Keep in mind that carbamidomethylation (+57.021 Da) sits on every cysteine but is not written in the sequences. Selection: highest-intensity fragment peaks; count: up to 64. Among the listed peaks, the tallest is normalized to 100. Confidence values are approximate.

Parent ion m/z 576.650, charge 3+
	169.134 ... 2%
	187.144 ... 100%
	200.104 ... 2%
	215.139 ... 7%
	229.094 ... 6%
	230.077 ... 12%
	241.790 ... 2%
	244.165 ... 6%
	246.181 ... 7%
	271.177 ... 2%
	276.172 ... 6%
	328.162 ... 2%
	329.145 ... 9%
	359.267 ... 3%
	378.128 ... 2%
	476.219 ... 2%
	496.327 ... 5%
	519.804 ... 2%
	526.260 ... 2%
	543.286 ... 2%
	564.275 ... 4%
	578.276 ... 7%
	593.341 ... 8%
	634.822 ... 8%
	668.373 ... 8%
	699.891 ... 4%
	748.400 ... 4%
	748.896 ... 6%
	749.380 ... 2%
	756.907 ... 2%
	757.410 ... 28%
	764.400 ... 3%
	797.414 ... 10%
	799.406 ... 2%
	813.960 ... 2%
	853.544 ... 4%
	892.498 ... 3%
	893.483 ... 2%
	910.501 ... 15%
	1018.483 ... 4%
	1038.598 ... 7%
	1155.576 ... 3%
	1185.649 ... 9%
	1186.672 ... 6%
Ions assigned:
mz,ion
246.181,y2
359.267,y3
496.327,y4
668.373,y6
797.414,y7
910.501,y8
1038.598,y9
519.804,y9 2+
1185.649,y10
593.341,y10 2+
699.891,y12 2+
757.410,y13 2+
813.960,y14 2+
215.139,b2
543.286,b5
892.498,y8-H2O
893.483,y8-NH3
748.400,y13-H2O 2+
748.896,y13-NH3 2+
526.260,b5-NH3
187.144,a2
230.077,int N(+0.98)N
276.172,int FK
329.145,int N(+0.98)NV
476.219,int N(+0.98)NVF
Suggested sequence: TIN(+0.98)NVFKLEGDHLVK
Reliability: 0.98
Not ruled out: n/a
Modifications: deamidation on N3; Matched intensity: 79%; Bonds covered: 11 of 14; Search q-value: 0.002; Source protein: Secretory-abundant heat soluble protein 2 (SAHS2, J7MAN2); Position in protein: 143-157; Organism: Ramazzottius varieornatus

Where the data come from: Organisms in this study: Ramazzottius varieornatus and Hypsibius exemplaris. Two tardigrade species with different desiccation tolerance were compared by proteomics of their isolated storage cells, aiming to identify protein differences that could explain the tolerance disparity. Storage cells were isolated from starved adult animals of each species. Sample details: material: storage cells; treatment: starved 48 h. Protease used: trypsin. Acquisition: HCD on Orbitrap Exploris 480.